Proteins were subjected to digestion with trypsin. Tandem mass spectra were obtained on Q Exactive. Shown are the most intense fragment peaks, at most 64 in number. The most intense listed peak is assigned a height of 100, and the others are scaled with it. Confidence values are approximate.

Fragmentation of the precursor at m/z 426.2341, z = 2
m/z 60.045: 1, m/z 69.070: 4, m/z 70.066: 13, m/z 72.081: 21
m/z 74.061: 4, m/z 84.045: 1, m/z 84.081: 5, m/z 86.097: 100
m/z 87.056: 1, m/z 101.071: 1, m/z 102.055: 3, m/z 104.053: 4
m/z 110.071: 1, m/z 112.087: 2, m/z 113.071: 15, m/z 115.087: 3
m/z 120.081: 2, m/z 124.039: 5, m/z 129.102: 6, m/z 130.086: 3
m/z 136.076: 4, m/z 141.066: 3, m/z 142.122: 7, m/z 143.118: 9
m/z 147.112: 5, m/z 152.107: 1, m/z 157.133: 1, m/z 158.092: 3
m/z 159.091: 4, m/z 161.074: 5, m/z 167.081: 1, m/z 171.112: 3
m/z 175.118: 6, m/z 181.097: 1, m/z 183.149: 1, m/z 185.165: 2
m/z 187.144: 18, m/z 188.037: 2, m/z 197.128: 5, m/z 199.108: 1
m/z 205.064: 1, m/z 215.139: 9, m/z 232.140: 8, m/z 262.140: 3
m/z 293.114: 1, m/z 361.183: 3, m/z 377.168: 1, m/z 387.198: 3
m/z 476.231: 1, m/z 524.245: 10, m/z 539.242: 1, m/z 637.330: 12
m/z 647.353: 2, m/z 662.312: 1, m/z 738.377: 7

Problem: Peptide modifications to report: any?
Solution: No modification to report.

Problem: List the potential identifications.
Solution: ITLYEGR, probability 99%

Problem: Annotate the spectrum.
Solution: y1 175.118, y2 232.140, y3 361.183, y4 524.245, y5 637.330, y6 738.377, b2 215.139, y1-17 158.092, b2-18 197.128, a2 187.144, int. YE 293.114, T immonium 74.061, E-18 immonium 84.045, L/I immonium 86.097, E immonium 102.055, R-17 immonium 112.087, Y immonium 136.076